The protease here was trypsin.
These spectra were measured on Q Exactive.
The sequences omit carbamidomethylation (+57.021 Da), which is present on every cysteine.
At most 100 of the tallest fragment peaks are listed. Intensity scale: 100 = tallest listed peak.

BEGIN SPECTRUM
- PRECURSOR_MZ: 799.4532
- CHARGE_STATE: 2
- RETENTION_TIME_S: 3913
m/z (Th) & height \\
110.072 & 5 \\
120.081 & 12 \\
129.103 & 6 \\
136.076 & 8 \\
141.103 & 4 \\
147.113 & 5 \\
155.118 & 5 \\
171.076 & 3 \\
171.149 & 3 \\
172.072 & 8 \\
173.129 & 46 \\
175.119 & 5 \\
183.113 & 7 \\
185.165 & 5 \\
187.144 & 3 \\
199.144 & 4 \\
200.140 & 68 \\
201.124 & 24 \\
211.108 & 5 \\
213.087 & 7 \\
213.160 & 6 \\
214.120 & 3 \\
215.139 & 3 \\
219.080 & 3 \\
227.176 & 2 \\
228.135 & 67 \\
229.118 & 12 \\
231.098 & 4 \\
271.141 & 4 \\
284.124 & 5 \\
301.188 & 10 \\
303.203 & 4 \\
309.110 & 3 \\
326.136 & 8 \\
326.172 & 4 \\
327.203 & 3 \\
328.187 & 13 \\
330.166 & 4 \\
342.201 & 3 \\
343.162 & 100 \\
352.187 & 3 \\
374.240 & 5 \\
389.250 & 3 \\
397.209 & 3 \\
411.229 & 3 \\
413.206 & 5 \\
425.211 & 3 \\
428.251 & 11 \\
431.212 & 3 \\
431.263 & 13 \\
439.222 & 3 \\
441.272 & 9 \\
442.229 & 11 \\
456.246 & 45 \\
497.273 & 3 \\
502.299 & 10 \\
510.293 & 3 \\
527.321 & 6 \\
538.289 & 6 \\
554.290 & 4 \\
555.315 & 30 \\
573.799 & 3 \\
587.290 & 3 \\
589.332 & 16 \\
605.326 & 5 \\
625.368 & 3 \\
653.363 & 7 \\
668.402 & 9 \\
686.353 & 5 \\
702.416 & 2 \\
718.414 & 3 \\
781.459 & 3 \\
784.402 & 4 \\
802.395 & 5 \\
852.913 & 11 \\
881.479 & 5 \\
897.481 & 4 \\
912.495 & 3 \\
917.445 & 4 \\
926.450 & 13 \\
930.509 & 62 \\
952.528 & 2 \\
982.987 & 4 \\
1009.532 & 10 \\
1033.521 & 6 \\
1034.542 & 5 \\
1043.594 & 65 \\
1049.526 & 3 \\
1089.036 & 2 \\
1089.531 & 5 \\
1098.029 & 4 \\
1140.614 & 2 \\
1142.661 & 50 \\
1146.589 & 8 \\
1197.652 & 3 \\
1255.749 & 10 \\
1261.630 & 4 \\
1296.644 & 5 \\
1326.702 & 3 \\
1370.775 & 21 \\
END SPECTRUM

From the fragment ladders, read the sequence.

The 2+ precursor ion, m/z 799.4532, has neutral mass 1596.892 Da.

y ladder from the C-terminus, baseline water + proton = 19.018:
y1 147.113: +128.095 = K
y? 303.203: +156.090 = maybe R, or G + V; order not shown
y? 374.240: +71.037 = A
y? 431.263: +57.023 = G
y? 502.299: +71.036 = A
y? 589.332: +87.033 = S
y? 702.416: +113.084 = L/I
y? 930.509: +228.093 = maybe D + L/I, or E + V, or M + P, or N + N; order not shown
y? 1043.594: +113.085 = L/I
y? 1142.661: +99.067 = V
y? 1255.749: +113.088 = L/I
y? 1370.775: +115.026 = D
Gap between the last y ion and the whole peptide (MH+): 227.12 = maybe A + R, or L/I + N, or Q + V; order not shown

b ions: N-terminus first, starting mass one proton (1.007):
b2 228.135: +227.128 = maybe A + R, or L/I + N, or Q + V; order not shown
b3 343.162: +115.027 = D
b4 456.246: +113.084 = L/I
b5 555.315: +99.069 = V
b6 668.402: +113.087 = L/I

What the steps support is [227.128]DLVL[228.093]LSAGA[156.090]K; they leave the rest open. Any L could be I.

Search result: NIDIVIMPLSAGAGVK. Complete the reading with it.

NI accounts for the 227.128 gap (calc. 227.127).
MP accounts for the 228.093 gap (calc. 228.093).
GV accounts for the 156.090 gap (calc. 156.090).
The peptide's calculated mass is 1596.891 Da.

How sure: confident
Peak assignments: 129.103 (y1-H2O+); 147.113 (y1+); 185.165 (int. IV-CO); 200.140 (a2+); 211.108 (b2-NH3+); 213.160 (int. IV); 228.135 (b2+); 229.118 (int. ID); 303.203 (y3+); 326.136 (b3-NH3+); 328.187 (int. DIV); 342.201 (int. IDI); 343.162 (b3+); 374.240 (y4+); 428.251 (a4+); 431.263 (y5+); 439.222 (b4-NH3+); 441.272 (int. IDIV); 456.246 (b4+); 497.273 (int. PLSAGA); 502.299 (y6+); 527.321 (a5+); 538.289 (b5-NH3+); 555.315 (b5+); 589.332 (y7+); 668.402 (b6+); 702.416 (y8+); 781.459 (y9-H2O+); 912.495 (y10-H2O+); 930.509 (y10+); 1043.594 (y11+); 1142.661 (y12+); 1255.749 (y13+); 1370.775 (y14+)
Apparently also in the isolation window: SIETLFTNDLDHGAYISETLR [z=3] - 175.119 (y1+); 201.124 (b2+); 330.166 (b3+); 389.250 (y3+); 431.212 (b4+); 605.326 (y5+); 718.414 (y6+); 881.479 (y7+); 1009.532 (y9+); 1146.589 (y10+); 1261.630 (y11+)